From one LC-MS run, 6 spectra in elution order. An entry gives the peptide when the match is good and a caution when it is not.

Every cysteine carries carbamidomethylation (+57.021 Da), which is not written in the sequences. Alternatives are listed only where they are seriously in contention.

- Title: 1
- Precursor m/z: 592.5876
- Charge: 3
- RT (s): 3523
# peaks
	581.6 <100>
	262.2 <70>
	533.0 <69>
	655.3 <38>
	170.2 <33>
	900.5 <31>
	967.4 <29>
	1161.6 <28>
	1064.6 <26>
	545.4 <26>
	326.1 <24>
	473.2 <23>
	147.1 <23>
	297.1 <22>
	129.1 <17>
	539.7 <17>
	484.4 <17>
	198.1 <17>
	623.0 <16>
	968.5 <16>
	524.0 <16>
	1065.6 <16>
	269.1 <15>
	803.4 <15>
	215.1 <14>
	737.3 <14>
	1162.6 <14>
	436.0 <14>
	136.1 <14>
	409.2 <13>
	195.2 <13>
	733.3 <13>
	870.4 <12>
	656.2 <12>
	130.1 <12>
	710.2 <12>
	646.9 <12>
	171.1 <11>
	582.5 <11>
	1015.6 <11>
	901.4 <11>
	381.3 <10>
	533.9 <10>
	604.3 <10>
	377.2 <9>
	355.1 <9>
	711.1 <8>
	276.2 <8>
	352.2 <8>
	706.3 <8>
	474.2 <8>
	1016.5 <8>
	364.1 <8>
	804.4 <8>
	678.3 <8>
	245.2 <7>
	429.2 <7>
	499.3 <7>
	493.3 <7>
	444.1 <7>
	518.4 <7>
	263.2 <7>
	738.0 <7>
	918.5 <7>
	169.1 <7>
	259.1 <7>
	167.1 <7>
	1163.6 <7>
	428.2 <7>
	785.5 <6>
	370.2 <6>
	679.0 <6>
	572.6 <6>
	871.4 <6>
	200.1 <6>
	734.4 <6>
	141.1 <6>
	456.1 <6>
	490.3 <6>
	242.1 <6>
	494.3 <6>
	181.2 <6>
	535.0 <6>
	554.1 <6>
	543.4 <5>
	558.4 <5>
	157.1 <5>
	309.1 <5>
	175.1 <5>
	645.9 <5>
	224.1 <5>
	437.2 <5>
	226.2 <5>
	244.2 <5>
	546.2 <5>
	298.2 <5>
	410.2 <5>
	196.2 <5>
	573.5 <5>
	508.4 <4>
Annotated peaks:
147.1: y1
262.2: y2
377.2: y3
490.3: y4
604.3: y5
733.3: y6
870.4: y7
436.0: y7 2+
967.4: y8
484.4: y8 2+
1064.6: y9
533.0: y9 2+
1161.6: y10
581.6: y10 2+
655.3: y11 2+
269.1: b2
129.1: y1-H2O
244.2: y2-H2O
242.1: b3-H3PO4
370.2: b4-H3PO4
473.2: y4-NH3 or b9-H3PO4 2+
734.4: y6 iso1
871.4: y7 iso1
968.5: y8 iso1
1065.6: y9 iso1
1162.6: y10 iso1
Rank 1: TS(+79.97)AQM(+15.99)PPPHENIDDK
Chance of being right: 0.75
Other contenders: T(+79.97)SAQM(+15.99)PPPHENIDDK [0.25]

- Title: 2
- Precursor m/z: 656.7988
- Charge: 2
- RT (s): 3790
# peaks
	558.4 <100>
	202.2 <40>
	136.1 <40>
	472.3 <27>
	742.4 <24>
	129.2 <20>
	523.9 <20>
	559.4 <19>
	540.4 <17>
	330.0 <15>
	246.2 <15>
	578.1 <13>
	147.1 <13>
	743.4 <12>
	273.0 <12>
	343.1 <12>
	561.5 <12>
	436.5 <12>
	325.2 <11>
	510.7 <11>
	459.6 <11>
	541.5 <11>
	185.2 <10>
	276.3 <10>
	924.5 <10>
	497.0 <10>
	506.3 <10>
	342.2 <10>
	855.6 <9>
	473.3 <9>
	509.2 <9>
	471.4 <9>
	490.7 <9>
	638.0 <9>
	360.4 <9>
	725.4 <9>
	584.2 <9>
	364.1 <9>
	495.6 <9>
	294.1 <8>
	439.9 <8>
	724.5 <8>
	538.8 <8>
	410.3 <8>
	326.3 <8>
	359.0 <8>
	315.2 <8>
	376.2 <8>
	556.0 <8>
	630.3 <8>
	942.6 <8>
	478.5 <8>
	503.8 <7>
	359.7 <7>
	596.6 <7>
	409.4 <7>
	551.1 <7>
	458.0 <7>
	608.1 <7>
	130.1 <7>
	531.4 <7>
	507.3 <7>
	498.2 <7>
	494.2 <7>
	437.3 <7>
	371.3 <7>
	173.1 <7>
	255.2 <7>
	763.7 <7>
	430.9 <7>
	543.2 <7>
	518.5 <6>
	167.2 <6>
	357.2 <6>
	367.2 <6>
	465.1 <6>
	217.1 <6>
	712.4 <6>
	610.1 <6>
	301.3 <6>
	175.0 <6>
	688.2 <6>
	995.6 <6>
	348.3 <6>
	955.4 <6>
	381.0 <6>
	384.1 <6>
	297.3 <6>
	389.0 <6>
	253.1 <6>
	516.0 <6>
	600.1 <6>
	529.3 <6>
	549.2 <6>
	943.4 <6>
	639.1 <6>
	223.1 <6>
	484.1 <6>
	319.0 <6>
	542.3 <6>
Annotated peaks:
147.1: y1
246.2: y2
472.3: y4
202.2: b2
273.0: b3
473.3: b5
357.2: y3-H2O
742.4: y7-H3PO4
342.2: b4-H2O
343.1: b4-NH3
543.2: b6-NH3
Rank 1: SNASISS(+79.97)NPEVK
Chance of being right: 0.50
Other contenders: SNASIS(+79.97)SNPEVK [0.45]

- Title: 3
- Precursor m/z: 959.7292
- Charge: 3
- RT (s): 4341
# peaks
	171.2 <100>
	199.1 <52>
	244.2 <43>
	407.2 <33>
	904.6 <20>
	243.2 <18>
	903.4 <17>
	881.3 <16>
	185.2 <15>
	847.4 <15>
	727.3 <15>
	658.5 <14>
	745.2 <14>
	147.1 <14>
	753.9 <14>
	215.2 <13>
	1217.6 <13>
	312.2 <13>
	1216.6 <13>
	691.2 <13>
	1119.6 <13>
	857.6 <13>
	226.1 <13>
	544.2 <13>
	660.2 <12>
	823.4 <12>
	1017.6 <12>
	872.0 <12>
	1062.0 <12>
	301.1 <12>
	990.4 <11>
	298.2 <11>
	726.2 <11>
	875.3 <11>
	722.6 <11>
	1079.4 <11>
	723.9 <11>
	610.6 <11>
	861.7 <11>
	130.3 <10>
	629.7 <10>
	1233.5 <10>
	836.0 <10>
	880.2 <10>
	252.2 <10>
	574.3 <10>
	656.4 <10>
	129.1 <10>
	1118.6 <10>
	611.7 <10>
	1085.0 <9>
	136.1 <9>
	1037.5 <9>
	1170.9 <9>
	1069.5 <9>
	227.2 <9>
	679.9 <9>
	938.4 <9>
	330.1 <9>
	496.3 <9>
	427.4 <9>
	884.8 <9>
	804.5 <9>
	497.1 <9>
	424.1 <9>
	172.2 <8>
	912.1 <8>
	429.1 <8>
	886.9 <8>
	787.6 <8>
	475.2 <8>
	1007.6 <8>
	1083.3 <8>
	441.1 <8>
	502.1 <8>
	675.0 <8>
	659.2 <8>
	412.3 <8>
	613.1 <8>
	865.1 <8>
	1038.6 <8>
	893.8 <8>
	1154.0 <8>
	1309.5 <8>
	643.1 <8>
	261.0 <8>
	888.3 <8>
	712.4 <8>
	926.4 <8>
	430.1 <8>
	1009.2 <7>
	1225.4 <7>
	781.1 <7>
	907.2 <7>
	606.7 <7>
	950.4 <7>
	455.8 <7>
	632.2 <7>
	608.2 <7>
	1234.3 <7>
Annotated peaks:
147.1: y1
244.2: y2
407.2: y3
544.2: y4
658.5: y5
745.2: y6
903.4: y8
1017.6: y9
1233.5: y11
199.1: b2
312.2: b3
129.1: y1-H2O
226.1: y2-H2O
1069.5: y19-H3PO4 2+
171.2: a2
136.1: Y immonium
1234.3: y11 iso1
Rank 1: VVIESNNSDDES(+79.97)M(+15.99)QDTNGTSNHYPK
Chance of being right: 0.40
Other contenders: VVIESNNS(+79.97)DDESM(+15.99)QDTNGTSNHYPK [0.30]; VVIES(+79.97)NNSDDESM(+15.99)QDTNGTSNHYPK [0.25]

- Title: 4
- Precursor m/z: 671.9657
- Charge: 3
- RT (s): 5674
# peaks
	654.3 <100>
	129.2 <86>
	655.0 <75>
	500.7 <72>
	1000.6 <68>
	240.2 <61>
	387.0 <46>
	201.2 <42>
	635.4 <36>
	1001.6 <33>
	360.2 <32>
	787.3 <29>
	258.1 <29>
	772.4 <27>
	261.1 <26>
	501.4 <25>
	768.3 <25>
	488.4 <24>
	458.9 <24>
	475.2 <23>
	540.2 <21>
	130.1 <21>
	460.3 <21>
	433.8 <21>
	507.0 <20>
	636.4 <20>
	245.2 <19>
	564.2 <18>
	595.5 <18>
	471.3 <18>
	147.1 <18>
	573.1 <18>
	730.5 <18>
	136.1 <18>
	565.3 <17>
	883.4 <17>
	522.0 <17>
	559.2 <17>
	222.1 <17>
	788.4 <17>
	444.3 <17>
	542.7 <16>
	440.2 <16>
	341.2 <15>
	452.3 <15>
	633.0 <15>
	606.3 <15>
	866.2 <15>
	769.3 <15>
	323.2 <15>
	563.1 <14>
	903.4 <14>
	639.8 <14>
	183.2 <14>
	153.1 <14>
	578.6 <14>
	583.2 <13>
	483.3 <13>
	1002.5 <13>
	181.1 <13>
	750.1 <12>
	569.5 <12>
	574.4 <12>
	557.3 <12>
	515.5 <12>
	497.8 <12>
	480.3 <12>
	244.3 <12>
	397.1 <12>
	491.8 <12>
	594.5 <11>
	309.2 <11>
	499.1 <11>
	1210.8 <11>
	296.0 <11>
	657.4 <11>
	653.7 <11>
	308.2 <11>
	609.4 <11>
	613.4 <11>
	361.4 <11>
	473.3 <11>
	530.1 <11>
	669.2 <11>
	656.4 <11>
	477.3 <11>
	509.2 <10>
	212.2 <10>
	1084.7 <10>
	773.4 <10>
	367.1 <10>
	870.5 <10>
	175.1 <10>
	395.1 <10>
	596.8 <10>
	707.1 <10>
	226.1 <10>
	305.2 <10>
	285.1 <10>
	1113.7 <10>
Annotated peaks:
488.4: y4
635.4: y5
772.4: y6
387.0: y6 2+
1000.6: y8
500.7: y8 2+
1113.7: y9
557.3: y9 2+
1210.8: y10
654.3: y11 2+
471.3: y4-NH3
240.2: b2-H2O
341.2: b3-H3PO4
509.2: b4-NH3
305.2: b5-H3PO4 2+
787.3: b6-NH3
883.4: b7-H2O
458.9: b8-H3PO4 2+
773.4: y6 iso1
1001.6: y8 iso1
Rank 1: EKT(+79.97)ST(+79.97)PPLPMHFNAQR
Chance of being right: 0.75
Other contenders: EKTS(+79.97)T(+79.97)PPLPMHFNAQR [0.15]; EKT(+79.97)S(+79.97)TPPLPMHFNAQR [0.05]

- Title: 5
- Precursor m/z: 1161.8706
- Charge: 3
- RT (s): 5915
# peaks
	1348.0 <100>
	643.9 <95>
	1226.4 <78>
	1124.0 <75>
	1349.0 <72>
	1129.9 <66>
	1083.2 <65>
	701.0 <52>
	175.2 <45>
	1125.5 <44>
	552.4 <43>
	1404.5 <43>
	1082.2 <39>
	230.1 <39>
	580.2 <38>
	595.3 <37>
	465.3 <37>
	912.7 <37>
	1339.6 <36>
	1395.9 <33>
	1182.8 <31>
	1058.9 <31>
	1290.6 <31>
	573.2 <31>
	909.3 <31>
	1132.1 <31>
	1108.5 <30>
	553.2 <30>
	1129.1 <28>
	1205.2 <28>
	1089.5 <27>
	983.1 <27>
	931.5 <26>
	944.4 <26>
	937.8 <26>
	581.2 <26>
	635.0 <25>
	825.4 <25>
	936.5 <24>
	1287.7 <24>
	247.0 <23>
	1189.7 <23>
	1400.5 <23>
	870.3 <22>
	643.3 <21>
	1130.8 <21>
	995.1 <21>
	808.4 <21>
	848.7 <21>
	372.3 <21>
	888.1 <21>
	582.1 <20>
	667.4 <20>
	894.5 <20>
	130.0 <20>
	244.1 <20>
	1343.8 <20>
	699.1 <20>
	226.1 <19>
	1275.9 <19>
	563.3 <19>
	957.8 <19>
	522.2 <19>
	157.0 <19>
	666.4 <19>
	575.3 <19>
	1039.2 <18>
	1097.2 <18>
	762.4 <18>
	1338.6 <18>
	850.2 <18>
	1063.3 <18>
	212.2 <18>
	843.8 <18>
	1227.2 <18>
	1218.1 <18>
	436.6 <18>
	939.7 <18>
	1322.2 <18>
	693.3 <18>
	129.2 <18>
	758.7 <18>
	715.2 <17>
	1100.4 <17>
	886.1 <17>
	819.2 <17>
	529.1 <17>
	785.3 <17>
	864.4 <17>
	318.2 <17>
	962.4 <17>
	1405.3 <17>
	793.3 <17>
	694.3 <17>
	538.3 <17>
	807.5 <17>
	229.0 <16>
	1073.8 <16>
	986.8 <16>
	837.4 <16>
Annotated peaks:
175.2: y1
573.2: y5
465.3: y8 2+
1400.5: y12
701.0: y12 2+
850.2: y22 3+
1395.9: y24 2+
580.2: b5
693.3: b6
807.5: b7
157.0: y1-H2O
825.4: y7-NH3
1082.2: y19-H3PO4 2+
Rank 1: VNNDHINESTVSSQYLS(+79.97)DDNELSLRPATER
Chance of being right: 0.40
Other contenders: VNNDHINESTVS(+79.97)SQYLSDDNELSLRPATER [0.25]; VNNDHINESTVSS(+79.97)QYLSDDNELSLRPATER [0.20]; other [0.15]

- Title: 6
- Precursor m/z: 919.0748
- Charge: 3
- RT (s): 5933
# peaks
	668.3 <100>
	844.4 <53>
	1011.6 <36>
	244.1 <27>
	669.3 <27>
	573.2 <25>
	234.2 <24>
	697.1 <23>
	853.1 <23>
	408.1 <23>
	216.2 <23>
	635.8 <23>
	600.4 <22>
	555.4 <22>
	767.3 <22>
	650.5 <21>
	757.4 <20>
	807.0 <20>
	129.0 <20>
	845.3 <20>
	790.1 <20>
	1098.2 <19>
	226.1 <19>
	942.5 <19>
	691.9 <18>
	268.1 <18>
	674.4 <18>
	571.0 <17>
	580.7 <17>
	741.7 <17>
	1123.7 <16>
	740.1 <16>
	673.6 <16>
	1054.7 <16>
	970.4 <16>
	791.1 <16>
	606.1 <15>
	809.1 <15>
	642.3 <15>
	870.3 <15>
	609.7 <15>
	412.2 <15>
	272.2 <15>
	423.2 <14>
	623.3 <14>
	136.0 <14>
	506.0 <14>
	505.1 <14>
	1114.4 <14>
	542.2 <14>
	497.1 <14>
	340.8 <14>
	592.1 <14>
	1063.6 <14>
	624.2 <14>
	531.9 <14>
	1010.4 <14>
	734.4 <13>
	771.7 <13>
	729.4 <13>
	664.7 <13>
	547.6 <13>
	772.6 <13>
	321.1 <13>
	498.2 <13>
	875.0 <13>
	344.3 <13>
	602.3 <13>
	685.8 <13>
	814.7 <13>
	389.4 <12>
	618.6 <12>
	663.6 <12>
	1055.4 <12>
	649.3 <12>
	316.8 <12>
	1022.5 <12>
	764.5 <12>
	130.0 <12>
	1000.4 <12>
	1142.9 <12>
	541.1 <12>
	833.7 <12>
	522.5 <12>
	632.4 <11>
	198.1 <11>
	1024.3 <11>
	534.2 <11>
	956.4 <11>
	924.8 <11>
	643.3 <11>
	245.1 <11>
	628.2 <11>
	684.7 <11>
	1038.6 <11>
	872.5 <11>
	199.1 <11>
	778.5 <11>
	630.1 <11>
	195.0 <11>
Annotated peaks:
234.2: y2
321.1: y3
408.1: y4
668.3: y6
767.3: y7
1011.6: y9
1010.4: b9
198.1: b2-H2O
216.2: b2 or y2-H2O
136.0: Y immonium
669.3: y6 iso1
Rank 1: SQSQTYDSISHTQNS(+79.97)PFVPYSSSK
Chance of being right: 0.45
Other contenders: SQSQTYDS(+79.97)ISHTQNSPFVPYSSSK [0.25]; SQSQTYDSIS(+79.97)HTQNSPFVPYSSSK [0.10]; SQSQTYDSISHT(+79.97)QNSPFVPYSSSK [0.05]; other [0.15]

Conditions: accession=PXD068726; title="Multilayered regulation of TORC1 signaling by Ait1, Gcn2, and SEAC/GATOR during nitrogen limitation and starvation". Source species: Saccharomyces cerevisiae. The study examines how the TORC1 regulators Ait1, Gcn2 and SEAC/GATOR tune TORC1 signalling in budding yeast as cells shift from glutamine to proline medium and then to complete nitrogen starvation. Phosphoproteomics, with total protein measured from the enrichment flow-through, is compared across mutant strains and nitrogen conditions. Enzyme used for proteolysis: trypsin. The instrument in this experiment was Orbitrap Fusion Lumos. Fragment masses are of low resolution, good to about 0.5 m/z.